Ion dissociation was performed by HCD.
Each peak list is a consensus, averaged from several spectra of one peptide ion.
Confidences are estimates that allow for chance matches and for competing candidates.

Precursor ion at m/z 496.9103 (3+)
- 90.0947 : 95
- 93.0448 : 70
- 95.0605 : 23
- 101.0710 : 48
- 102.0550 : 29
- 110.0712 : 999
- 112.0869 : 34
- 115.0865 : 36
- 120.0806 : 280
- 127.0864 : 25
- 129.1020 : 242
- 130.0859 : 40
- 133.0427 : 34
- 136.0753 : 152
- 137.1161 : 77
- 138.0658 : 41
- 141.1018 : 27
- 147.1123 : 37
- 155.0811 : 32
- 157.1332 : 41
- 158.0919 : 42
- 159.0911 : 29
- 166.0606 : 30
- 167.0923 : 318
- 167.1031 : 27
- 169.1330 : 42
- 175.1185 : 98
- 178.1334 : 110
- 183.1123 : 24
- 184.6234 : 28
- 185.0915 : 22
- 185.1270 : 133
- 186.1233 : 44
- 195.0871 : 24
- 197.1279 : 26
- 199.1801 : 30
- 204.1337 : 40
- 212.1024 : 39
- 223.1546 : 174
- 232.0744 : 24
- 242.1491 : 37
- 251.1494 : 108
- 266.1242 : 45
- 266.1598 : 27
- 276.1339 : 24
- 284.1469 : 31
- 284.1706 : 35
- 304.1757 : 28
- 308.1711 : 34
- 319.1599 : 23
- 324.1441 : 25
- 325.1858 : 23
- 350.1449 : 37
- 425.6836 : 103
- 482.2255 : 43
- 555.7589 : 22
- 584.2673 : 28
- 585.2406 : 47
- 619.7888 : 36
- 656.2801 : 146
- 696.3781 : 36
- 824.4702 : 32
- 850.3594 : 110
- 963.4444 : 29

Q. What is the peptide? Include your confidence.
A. HLAGFIH(+57.02)ACYS(+57.02)R 99%

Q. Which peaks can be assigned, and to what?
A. imm(H) (110.0712); imm(R-NH3) (112.0869); imm(F) (120.0806); imm(Y) (136.0753); internal LA-CO (157.1332); y1-NH3 (158.0919); y1 (175.1185); internal LA (185.1270); a2 (223.1546); internal LAG (242.1491); b2 (251.1494); internal H(+57.02)A (266.1242); internal AGF (276.1339); b3-H2O (304.1757); internal IH(+57.02) (308.1711); y6^2+ (425.6836); y8^2+ (555.7589); y9^2+ (584.2673); y4 (585.2406); y10^2+ (619.7888); y5 (656.2801); y6 (850.3594); y7 (963.4444)

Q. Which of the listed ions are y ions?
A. y1, y4, y5, y6, y7, y8, y9 and y10.

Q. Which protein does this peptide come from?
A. Homoserine kinase (thrB, P00547), residues 206 to 217.

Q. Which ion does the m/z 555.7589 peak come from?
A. The ion y8^2+ accounts for m/z 555.7589: the last 8 residues (FIHACYSR), charge 2+.